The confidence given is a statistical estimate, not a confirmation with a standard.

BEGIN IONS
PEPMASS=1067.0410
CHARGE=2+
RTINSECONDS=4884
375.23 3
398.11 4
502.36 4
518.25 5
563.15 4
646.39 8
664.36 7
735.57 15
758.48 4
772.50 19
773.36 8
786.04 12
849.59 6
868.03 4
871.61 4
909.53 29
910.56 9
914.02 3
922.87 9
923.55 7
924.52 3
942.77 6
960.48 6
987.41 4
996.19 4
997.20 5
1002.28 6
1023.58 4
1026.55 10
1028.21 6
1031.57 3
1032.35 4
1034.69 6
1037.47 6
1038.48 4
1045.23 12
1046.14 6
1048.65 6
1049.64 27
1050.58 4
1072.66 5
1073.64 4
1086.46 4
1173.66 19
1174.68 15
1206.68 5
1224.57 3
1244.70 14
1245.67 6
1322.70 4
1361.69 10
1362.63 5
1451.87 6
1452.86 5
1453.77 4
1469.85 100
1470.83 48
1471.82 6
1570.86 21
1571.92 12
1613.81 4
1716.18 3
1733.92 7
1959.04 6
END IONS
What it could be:
* AAEQYTPQATYHGNVTLLR, probability 99%
Chemical formula: C94H145N27O30
Precursor error: +1.1 ppm
Backbone bonds with an ion: 12 of 18
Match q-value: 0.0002
Observed mass: 2132.067 Da
Marked peaks: y4 502.36 | b5 563.15 | b6-H2O 646.39 | b6 664.36 | y13++ 735.57 | y7 772.50 | y7 M+1 773.36 | y14++ 786.04 | y8 909.53 | y8 M+1 910.56 | b9 960.48 | y17++ 996.19 | y18++ 1031.57 | y9 1072.66 | y9 M+1 1073.64 | y10 1173.66 | y10 M+1 1174.68 | b11-H2O 1206.68 | b11 1224.57 | y11 1244.70 | y11 M+1 1245.67 | b12 1361.69 | b12 M+1 1362.63 | y13-H2O 1451.87 | y13 1469.85 | y13 M+1 1470.83 | y14 1570.86 | y14 M+1 1571.92 | b15-H2O 1613.81 | y15 1733.92 | b18 1959.04

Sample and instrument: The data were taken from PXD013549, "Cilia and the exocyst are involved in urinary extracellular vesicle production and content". The sample was obtained from Canis lupus familiaris. The study asks how the exocyst subunit Exoc5, needed for ciliogenesis, affects the number and protein content of extracellular vesicles released by kidney tubule (MDCK) cells. Vesicles from control, Exoc5 knockdown and EXOC5 overexpressing MDCK cells, each in triplicate, were analysed by shotgun proteomics. Digest: trypsin. The instrument was LTQ Orbitrap Elite. Low-resolution MS/MS; allow 0.5 m/z on fragment masses.